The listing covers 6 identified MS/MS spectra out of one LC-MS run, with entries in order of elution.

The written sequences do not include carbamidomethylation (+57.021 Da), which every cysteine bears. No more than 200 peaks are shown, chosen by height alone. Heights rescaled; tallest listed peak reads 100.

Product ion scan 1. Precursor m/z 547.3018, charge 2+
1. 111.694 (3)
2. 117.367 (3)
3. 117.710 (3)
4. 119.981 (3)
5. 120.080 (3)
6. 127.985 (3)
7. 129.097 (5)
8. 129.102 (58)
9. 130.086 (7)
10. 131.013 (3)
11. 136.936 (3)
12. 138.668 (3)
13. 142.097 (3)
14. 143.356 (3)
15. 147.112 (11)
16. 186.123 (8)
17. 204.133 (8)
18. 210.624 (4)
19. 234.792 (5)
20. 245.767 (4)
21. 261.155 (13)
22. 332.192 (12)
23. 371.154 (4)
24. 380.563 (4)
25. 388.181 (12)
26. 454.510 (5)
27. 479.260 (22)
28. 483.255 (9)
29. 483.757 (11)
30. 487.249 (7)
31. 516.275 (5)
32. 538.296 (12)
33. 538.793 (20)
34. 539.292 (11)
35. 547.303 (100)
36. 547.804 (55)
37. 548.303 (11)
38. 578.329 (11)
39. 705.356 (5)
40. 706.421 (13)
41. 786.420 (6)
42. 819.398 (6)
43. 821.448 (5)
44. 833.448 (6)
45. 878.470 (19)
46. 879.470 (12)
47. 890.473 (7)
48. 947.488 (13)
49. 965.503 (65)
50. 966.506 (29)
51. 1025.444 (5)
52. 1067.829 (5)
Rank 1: KSGDKVFAGGK
Confidence in the match: confident, 99%
Share of listed intensity explained: 85%; Cleavages seen: 10 of 10; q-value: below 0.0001; Species: Flavobacterium johnsoniae; Residues whose order the peaks leave open: none
Annotation: 120.08 imm F, 129.10 y1-H2O, 130.09 y1-NH3, 147.11 y1, 186.12 y2-H2O, 204.13 y2, 261.16 y3, 332.19 y4, 371.15 b4-NH3, 388.18 b4, 479.26 y5, 483.26 y10 2+, 516.28 b5, 538.30 precursor-H2O 2+, 538.79 precursor-NH3 2+, 539.29 precursor-NH3 2+ 13C, 547.30 precursor 2+, 547.80 precursor 2+ 13C, 548.30 precursor 2+ 13C2, 578.33 y6, 706.42 y7, 821.45 y8, 833.45 b8, 878.47 y9, 879.47 y9 13C, 890.47 b9, 947.49 b10, 965.50 y10, 966.51 y10 13C

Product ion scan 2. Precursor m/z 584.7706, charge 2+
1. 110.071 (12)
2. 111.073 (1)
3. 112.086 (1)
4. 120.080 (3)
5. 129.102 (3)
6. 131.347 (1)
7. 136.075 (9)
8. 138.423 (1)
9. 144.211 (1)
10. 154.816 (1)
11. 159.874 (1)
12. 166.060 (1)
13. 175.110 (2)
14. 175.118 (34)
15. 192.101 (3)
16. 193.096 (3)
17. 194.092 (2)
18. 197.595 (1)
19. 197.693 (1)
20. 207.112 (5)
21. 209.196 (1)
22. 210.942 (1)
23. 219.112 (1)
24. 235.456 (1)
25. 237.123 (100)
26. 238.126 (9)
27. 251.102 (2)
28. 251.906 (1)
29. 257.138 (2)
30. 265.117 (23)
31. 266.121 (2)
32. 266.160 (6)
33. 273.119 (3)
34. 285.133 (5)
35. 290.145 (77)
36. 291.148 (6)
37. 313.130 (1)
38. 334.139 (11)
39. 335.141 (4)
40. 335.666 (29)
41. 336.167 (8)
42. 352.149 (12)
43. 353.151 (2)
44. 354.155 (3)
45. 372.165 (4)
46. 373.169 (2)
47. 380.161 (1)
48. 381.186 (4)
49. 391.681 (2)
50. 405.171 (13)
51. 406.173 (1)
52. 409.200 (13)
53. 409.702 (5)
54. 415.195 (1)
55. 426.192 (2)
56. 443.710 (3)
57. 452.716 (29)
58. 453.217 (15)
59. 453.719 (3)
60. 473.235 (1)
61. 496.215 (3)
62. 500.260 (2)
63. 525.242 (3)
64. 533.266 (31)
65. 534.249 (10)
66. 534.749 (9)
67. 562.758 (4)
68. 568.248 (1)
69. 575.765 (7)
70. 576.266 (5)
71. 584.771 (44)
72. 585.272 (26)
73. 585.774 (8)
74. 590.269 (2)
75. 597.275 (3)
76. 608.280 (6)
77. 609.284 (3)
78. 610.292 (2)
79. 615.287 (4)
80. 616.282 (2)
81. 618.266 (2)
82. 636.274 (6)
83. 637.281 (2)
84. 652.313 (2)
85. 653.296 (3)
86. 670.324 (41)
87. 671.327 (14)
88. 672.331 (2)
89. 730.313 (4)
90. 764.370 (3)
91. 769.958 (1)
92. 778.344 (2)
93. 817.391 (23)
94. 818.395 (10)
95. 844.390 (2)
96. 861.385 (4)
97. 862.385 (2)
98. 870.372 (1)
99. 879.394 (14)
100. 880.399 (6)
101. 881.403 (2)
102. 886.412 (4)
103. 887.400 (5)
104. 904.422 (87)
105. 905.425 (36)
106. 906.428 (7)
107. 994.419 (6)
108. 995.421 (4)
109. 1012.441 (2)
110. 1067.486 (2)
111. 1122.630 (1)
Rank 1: TYSFHKDDR
Confidence in the match: confident, 99%
Share of listed intensity explained: 93%; Cleavages seen: 8 of 8; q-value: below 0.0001; Species: Flavobacterium johnsoniae; Residues whose order the peaks leave open: none
Annotation: 110.07 imm H, 111.07 imm H 13C, 112.09 imm R-NH3, 120.08 imm F, 136.08 imm Y, 175.12 y1, 237.12 a2, 238.13 a2 13C, 251.10 internal YS, 257.14 internal FH-CO, 265.12 b2, 266.12 b2 13C, 266.16 internal HK, 273.12 y2-NH3, 285.13 internal FH, 290.15 y2, 291.15 y2 13C, 334.14 b3-H2O, 335.14 b3-H2O 13C, 335.67 y5 2+, 336.17 y5 2+ 13C, 352.15 b3, 353.15 b3 13C, 354.16 internal SFH-H2O, 372.17 internal SFH, 373.17 internal SFH 13C, 381.19 internal HKD, 405.17 y3, 406.17 y3 13C, 409.20 y6 2+, 409.70 y6 2+ 13C, 443.71 y7-H2O 2+, 452.72 y7 2+, 453.22 y7 2+ 13C, 453.72 y7 2+ 13C2, 496.22 internal HKDD, 500.26 internal SFHK, 525.24 y8-H2O 2+, 533.27 y4, 534.25 y8 2+, 534.75 y8 2+ 13C, 575.77 precursor-H2O 2+, 576.27 precursor-H2O 2+ 13C, 584.77 precursor 2+, 585.27 precursor 2+ 13C, 585.77 precursor 2+ 13C2, 608.28 a5, 609.28 a5 13C, 610.29 a5 13C2, 618.27 b5-H2O, 636.27 b5, 637.28 b5 13C, 652.31 y5-H2O, 653.30 y5-NH3, 670.32 y5, 671.33 y5 13C, 672.33 y5 13C2, 764.37 b6, 817.39 y6, 818.40 y6 13C, 861.39 b7-H2O, 862.39 b7-H2O 13C, 879.39 b7, 880.40 b7 13C, 881.40 b7 13C2, 886.41 y7-H2O, 887.40 y7-NH3, 904.42 y7, 905.43 y7 13C, 906.43 y7 13C2, 994.42 b8, 995.42 b8 13C, 1067.49 y8

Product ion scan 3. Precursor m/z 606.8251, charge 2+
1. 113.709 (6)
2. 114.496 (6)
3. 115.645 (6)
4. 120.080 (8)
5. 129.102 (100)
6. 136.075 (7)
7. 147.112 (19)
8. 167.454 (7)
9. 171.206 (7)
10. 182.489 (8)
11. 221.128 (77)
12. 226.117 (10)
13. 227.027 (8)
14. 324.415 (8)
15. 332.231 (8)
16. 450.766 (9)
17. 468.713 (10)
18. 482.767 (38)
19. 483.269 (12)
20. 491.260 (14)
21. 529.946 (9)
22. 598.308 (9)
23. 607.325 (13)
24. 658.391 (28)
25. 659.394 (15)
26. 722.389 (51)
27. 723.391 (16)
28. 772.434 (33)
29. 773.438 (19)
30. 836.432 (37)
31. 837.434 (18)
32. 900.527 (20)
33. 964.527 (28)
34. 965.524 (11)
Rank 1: TFKNPM(ox)AFLK
Confidence in the match: fairly confident, 90%
Share of listed intensity explained: 85%; Cleavages seen: 4 of 9; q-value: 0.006; Species: Flavobacterium johnsoniae; Residues whose order the peaks leave open: T1-F2, P5-L9
Annotation: 120.08 imm F, 129.10 y1-H2O, 147.11 y1, 221.13 a2, 450.77 y8-CH4SO 2+, 468.71 b8-NH3 2+, 482.77 y8 2+, 483.27 y8 2+ 13C, 491.26 b4, 598.31 precursor-NH3 2+, 658.39 y6-CH4SO, 659.39 y6-CH4SO 13C, 722.39 y6, 723.39 y6 13C, 772.43 y7-CH4SO, 773.44 y7-CH4SO 13C, 836.43 y7, 837.43 y7 13C, 900.53 y8-CH4SO, 964.53 y8, 965.52 y8 13C

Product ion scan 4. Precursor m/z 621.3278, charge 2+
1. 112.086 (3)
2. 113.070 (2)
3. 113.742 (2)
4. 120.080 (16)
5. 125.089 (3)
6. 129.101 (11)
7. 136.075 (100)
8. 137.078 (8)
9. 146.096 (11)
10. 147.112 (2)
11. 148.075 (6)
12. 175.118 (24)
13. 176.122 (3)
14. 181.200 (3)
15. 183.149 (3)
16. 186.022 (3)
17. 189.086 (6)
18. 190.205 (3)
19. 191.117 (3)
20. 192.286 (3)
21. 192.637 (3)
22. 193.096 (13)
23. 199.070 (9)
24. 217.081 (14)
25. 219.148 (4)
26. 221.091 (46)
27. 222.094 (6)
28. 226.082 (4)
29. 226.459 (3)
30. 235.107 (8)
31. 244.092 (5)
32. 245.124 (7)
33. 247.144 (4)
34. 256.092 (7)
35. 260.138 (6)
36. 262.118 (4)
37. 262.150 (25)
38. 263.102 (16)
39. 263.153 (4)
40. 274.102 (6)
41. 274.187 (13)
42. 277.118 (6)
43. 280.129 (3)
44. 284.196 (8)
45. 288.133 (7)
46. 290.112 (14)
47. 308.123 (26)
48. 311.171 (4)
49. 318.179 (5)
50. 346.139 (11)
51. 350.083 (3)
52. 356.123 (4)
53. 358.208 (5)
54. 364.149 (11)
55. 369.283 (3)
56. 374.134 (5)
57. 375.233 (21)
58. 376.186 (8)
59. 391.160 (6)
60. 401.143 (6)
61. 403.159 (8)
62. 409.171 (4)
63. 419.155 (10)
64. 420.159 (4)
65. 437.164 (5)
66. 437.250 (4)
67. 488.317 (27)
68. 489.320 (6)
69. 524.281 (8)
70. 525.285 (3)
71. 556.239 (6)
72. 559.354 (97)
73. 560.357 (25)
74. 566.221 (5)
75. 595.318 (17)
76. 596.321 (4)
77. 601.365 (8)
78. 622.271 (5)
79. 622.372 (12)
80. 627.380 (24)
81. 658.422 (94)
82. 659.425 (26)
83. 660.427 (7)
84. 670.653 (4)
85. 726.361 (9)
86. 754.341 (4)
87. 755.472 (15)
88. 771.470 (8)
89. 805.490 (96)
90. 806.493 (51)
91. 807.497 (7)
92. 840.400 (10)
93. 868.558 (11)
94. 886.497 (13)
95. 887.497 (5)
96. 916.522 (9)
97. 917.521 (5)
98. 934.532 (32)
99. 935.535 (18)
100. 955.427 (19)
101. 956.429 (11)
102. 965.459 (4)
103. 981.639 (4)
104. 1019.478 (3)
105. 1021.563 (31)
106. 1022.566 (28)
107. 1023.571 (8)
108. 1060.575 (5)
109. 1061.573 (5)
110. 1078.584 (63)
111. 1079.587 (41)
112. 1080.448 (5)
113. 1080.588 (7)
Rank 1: YGSEFVALISR
Confidence in the match: confident, 99%
Share of listed intensity explained: 75%; Cleavages seen: 10 of 10; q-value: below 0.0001; Species: Flavobacterium johnsoniae; Residues whose order the peaks leave open: none
Annotation: 112.09 imm R-NH3, 120.08 imm F, 136.08 imm Y, 137.08 imm Y 13C, 175.12 y1, 176.12 y1 13C, 189.09 internal SE-CO, 193.10 a2, 199.07 internal SE-H2O, 217.08 internal SE, 219.15 internal FV-CO, 221.09 b2, 222.09 b2 13C, 245.12 y2-NH3, 247.14 internal FV, 256.09 internal GSE-H2O, 262.15 y2, 263.15 y2 13C, 274.10 internal GSE, 277.12 internal EF, 280.13 a3, 284.20 internal VAL, 290.11 b3-H2O, 308.12 b3, 318.18 internal FVA, 346.14 internal SEF-H2O, 358.21 y3-NH3, 364.15 internal SEF, 375.23 y3, 376.19 internal EFV, 409.17 a4, 419.16 b4-H2O, 420.16 b4-H2O 13C, 437.16 b4, 488.32 y4, 489.32 y4 13C, 559.35 y5, 560.36 y5 13C, 566.22 b5-H2O, 658.42 y6, 659.43 y6 13C, 660.43 y6 13C2, 754.34 b7, 805.49 y7, 806.49 y7 13C, 807.50 y7 13C2, 916.52 y8-H2O, 917.52 y8-H2O 13C, 934.53 y8, 935.54 y8 13C, 1021.56 y9, 1022.57 y9 13C, 1023.57 y9 13C2, 1060.58 y10-H2O, 1061.57 y10-H2O 13C, 1078.58 y10, 1079.59 y10 13C, 1080.59 y10 13C2

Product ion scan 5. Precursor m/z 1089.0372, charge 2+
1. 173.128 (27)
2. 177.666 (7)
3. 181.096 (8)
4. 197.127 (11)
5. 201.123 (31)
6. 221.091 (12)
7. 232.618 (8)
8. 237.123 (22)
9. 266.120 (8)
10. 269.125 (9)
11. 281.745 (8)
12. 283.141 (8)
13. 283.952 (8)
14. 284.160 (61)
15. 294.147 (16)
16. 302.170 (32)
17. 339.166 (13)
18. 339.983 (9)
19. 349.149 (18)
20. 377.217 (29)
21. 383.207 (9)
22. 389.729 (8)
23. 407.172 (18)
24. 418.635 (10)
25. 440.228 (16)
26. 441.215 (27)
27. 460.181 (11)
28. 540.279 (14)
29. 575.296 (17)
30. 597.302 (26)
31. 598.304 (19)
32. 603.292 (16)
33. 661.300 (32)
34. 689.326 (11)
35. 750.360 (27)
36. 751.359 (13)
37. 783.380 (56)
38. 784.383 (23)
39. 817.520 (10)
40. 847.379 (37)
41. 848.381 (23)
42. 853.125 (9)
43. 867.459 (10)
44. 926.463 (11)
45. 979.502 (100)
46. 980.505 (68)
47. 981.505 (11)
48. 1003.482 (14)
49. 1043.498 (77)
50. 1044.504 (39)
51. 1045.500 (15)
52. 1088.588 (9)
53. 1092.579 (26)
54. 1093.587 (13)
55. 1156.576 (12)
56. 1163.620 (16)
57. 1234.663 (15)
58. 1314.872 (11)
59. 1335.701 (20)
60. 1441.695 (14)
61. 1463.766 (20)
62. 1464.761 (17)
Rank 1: SLTYGQGATAALPVWGYFM(ox)K
Confidence in the match: fairly confident, 90%
Share of listed intensity explained: 81%; Cleavages seen: 8 of 19; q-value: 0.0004; Species: Flavobacterium johnsoniae; Residues whose order the peaks leave open: S1-L2, Y4-A11, P13-V14, G16-Y17, M19-K20
Annotation: 173.13 a2, 201.12 b2, 284.16 b3-H2O, 294.15 y2, 302.17 b3, 349.15 internal YGQ, 377.22 y3-CH4SO, 383.21 internal PVW, 407.17 internal WGY, 440.23 internal PVWG, 441.22 y3, 540.28 y4-CH4SO, 597.30 y5-CH4SO, 598.30 y5-CH4SO 13C, 603.29 internal PVWGY, 661.30 y5, 689.33 b7-H2O, 750.36 internal PVWGYF, 751.36 internal PVWGYF 13C, 783.38 y6-CH4SO, 784.38 y6-CH4SO 13C, 847.38 y6, 848.38 y6 13C, 979.50 y8-CH4SO, 980.51 y8-CH4SO 13C, 981.51 y8-CH4SO 13C2, 1003.48 b11-H2O, 1043.50 y8, 1044.50 y8 13C, 1045.50 y8 13C2, 1092.58 y9-CH4SO, 1093.59 y9-CH4SO 13C, 1156.58 y9, 1163.62 y10-CH4SO, 1234.66 y11-CH4SO, 1335.70 y12-CH4SO, 1463.77 y14-CH4SO, 1464.76 y14-CH4SO 13C

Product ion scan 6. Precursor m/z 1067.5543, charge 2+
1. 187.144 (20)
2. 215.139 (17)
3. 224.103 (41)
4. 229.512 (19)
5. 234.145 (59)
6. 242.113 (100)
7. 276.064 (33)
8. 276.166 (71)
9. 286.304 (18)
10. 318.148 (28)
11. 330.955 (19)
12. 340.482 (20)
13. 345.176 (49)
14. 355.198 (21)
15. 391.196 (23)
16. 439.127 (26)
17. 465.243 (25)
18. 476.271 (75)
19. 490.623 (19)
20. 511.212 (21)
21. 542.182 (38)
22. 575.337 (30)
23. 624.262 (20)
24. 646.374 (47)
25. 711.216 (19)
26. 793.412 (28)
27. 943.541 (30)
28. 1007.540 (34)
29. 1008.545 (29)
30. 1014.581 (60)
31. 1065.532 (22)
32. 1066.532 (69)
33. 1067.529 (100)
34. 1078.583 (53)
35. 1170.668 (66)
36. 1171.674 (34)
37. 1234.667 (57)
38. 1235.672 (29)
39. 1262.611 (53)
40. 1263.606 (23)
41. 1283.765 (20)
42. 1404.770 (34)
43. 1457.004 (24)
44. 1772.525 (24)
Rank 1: GTTLGADNGLGVATIM(ox)AVLESK
Confidence in the match: fairly confident, 90%
Share of listed intensity explained: 55%; Cleavages seen: 9 of 21; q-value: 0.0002; Species: Flavobacterium johnsoniae; Residues whose order the peaks leave open: G1-N8, G9-L10, G11-V12, T14-I15, L19-E20, S21-K22
Annotation: 187.14 internal TL-CO, 215.14 internal TL, 234.15 y2, 242.11 b3-H2O, 318.15 internal M(ox)AV, 345.18 y3-H2O, 355.20 b4-H2O, 476.27 y4, 575.34 y5, 646.37 y6, 793.41 y7, 943.54 y9-CH4SO, 1007.54 y9, 1008.55 y9 13C, 1014.58 y10-CH4SO, 1078.58 y10, 1170.67 y12-CH4SO, 1171.67 y12-CH4SO 13C, 1234.67 y12, 1235.67 y12 13C, 1404.77 y14

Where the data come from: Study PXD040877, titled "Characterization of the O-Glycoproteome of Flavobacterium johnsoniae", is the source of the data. Species sampled: Flavobacterium johnsoniae UW101. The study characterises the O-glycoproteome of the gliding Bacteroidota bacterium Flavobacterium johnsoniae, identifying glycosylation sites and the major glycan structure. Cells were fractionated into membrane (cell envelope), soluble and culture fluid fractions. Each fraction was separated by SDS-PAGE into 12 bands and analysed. Recorded for this sample: strain: UW101; extract: SDS-PAGE gel bands, trypsin digest. Proteins were proteolysed with trypsin. Instrument = Orbitrap Fusion Lumos.